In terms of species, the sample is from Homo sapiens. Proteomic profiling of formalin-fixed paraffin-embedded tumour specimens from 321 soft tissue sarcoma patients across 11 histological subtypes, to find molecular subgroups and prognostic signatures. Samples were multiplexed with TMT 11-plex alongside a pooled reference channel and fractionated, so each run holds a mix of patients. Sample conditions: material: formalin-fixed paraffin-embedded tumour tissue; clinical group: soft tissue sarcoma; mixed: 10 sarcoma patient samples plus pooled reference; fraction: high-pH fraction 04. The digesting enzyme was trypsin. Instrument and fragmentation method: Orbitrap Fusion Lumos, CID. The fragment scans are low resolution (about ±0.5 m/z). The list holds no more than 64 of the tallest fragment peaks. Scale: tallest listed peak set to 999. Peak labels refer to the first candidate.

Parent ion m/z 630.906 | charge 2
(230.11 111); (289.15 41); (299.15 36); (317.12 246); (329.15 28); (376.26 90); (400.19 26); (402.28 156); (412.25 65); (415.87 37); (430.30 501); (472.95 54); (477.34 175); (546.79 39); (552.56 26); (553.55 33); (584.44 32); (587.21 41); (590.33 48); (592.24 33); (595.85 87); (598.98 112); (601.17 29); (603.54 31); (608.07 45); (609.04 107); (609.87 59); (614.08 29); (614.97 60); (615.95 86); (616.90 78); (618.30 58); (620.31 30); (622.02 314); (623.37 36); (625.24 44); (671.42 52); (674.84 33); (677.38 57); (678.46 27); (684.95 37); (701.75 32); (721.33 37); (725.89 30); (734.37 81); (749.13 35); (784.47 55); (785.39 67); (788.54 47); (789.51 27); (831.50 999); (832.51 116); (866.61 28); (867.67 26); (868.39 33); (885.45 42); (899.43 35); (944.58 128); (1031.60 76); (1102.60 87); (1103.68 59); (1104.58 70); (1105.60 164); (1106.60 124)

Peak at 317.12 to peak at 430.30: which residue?
Spacing 113.18 -> leucine or isoleucine (L/I), residue mass 113.08.

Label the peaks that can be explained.
289.15 [a1+] | 317.12 [b1+] | 376.26 [y1+] | 402.28 [a2+] | 412.25 [b2-H2O+] | 430.30 [b2+] | 477.34 [y2+] | 584.44 [b4+] | 590.33 [y3+] | 622.02 [prec-H2O++] | 671.42 [b5+] | 677.38 [y4+] | 678.46 [y4+ 13C] | 734.37 [y5+] | 784.47 [b6+] | 831.50 [y6+] | 832.51 [y6+ 13C] | 885.45 [b7+] | 944.58 [y7+]

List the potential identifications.
(tmt)-SLPGSITK(tmt)
Est. probability: 99%

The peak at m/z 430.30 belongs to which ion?
Identity of m/z 430.30: b2+ - the first 2 residues (SL), charge 1+.

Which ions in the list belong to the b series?
b1, b2, b4, b5, b6 and b7.

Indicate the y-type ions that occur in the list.
y1, y2, y3, y4, y5, y6 and y7.